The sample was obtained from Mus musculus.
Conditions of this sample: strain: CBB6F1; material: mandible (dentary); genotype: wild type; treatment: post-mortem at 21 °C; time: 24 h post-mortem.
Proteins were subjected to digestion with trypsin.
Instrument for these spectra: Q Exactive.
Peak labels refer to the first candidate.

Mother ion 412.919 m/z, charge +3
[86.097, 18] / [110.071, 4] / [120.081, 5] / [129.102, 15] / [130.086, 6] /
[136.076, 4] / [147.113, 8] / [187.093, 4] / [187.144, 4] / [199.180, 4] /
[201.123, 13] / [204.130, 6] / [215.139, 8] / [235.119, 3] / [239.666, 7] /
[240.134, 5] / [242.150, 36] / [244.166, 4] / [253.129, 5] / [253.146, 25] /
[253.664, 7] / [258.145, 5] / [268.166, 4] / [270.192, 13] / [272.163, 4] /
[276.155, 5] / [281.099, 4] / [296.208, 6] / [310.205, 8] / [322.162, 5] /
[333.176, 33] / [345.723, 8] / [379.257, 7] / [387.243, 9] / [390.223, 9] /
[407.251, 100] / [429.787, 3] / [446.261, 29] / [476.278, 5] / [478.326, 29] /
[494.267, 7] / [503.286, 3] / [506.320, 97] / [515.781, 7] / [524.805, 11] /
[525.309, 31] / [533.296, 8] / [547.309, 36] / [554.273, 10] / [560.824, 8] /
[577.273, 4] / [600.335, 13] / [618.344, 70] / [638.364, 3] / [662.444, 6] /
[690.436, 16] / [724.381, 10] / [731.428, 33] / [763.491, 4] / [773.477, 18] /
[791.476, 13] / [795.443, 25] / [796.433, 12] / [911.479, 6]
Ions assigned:
147.11	y1
276.16	y2
333.18	y3
446.26	y4
547.31	y5
618.34	y6
731.43	y7
270.19	b2
407.25	b3
204.13	b3++
506.32	b4
253.66	b4++
310.21	b5++
690.44	b6
345.72	b6++
129.10	y1-H2O
130.09	y1-NH3
258.15	y2-H2O
600.34	y6-H2O
390.22	b3-NH3
773.48	b7-H2O
387.24	b7-H2O++
379.26	a3
478.33	a4
662.44	a6
187.14	internal TL-CO
215.14	internal TL
86.10	L/I immonium
110.07	H immonium
Peptide: LRHVLATLGEK
Assignment confidence: 99%
Calculated mass: 1235.7350 Da
Share of listed intensity explained: 67%
Bond coverage: 9 of 10
Neutral mass: 1235.735 Da
Residues the ladder does not order: L1-R2